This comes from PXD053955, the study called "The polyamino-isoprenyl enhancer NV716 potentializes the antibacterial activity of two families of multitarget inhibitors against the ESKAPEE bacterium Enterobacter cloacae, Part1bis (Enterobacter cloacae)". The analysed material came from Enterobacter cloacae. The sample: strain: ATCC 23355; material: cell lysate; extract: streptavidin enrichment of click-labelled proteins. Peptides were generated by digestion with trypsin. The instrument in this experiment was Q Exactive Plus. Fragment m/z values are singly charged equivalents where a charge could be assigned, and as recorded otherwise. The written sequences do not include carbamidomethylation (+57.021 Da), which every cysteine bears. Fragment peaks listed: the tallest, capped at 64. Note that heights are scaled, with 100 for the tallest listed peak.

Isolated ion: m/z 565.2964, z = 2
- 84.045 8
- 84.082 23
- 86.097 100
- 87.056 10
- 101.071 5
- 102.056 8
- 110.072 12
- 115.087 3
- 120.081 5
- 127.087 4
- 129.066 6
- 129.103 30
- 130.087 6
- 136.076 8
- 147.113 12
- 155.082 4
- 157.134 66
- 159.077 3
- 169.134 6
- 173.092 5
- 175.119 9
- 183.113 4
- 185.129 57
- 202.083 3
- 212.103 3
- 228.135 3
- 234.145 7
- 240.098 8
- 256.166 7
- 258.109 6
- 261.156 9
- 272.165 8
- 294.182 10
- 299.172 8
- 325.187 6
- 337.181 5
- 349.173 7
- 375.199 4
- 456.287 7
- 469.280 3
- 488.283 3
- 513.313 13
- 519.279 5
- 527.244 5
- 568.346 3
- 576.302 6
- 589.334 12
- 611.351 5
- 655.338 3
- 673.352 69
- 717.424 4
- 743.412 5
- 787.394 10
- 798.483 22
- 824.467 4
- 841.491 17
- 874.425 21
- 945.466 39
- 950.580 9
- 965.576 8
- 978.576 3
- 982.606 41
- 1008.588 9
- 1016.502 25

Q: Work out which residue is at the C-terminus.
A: K, that is, lysine.

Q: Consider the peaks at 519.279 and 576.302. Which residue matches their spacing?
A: For a gap of 57.023, the match is glycine (G), with residue mass 57.021.

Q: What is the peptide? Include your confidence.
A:
#1 IAASNPGGLSDK - high, 99%

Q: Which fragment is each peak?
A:
* 84.082 = imm(K-NH3)
* 86.097 = imm(L/I)
* 87.056 = imm(N)
* 127.087 = PG-CO internal
* 129.103 = y1-H2O
* 130.087 = y1-NH3
* 147.113 = y1
* 155.082 = PG internal
* 157.134 = a2
* 159.077 = AS internal
* 185.129 = b2
* 202.083 = SN internal
* 212.103 = NP internal
* 228.135 = GGL internal
* 256.166 = b3
* 325.187 = b4-H2O
* 337.181 = y7++
* 349.173 = y3
* 519.279 = y5
* 527.244 = PGGLSD internal
* 576.302 = y6
* 655.338 = y7-H2O
* 673.352 = y7
* 787.394 = y8
* 874.425 = y9
* 945.466 = y10
* 1016.502 = y11

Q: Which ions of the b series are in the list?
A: b2 and b3.

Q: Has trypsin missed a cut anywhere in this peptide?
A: No, none.